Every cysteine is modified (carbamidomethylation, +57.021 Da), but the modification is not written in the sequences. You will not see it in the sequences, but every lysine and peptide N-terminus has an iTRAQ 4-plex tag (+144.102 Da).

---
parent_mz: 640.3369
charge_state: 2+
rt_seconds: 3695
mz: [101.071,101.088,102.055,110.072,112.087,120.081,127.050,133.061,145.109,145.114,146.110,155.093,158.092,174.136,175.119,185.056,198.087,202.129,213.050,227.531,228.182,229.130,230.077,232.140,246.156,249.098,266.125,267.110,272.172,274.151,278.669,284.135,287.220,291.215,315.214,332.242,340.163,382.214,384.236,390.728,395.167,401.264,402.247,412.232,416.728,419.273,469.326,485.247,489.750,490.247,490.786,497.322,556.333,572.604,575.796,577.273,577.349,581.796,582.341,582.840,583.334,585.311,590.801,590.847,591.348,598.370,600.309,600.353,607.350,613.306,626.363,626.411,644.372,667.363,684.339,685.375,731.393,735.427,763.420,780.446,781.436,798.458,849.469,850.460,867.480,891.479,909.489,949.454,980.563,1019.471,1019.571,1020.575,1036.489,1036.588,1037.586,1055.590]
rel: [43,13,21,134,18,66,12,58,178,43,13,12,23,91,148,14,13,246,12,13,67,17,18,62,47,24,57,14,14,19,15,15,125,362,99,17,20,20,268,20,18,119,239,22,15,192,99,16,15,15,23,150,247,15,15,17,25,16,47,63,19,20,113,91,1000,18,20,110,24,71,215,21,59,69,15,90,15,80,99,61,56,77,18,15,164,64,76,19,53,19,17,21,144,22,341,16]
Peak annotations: 101.071 is Q immonium; 102.055 is E immonium; 110.072 is H immonium; 145.109 is cleaved tag; 174.136 is a1; 202.129 is b1; 249.098 is int. EH-H2O; 266.125 is int. HQ; 267.110 is int. EH; 287.220 is a2; 291.215 is y1; 315.214 is b2; 382.214 is b6-H3PO4++; 384.236 is b3-H3PO4; 390.728 is y5-H2O++; 395.167 is int. EHQ; 401.264 is y2-H2O; 402.247 is y2-NH3; 419.273 is y2; 490.786 is y7-H3PO4++; 497.322 is b4-H3PO4; 556.333 is y3; 591.348 is precursor-H3PO4++; 626.363 is b5-H3PO4; 667.363 is y4-H2O; 685.375 is y4; 763.420 is b6-H3PO4; 780.446 is y5-H2O; 781.436 is y5-NH3; 798.458 is y5; 867.480 is y6-H3PO4; 891.479 is b7-H3PO4; 980.563 is y7-H3PO4
Possible sequences:
1. GLS(+79.97)LEHQK - secure
Modifications: phosphorylation on S3
Formula: C47[13C]6H91N14[15N]2O18P
Mass error: +1.2 ppm
Share of listed intensity explained: 65%
Source protein: Protein MTSS 2 (Mtss2, Q6P9S0)
Organism: Mus musculus

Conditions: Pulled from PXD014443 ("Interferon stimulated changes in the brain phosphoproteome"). The material is from Mus musculus. Sample conditions: material: primary astrocytes; extract: singly phosphorylated peptides; fraction: 2. Enzyme used for proteolysis: trypsin. Source instrument: Q Exactive.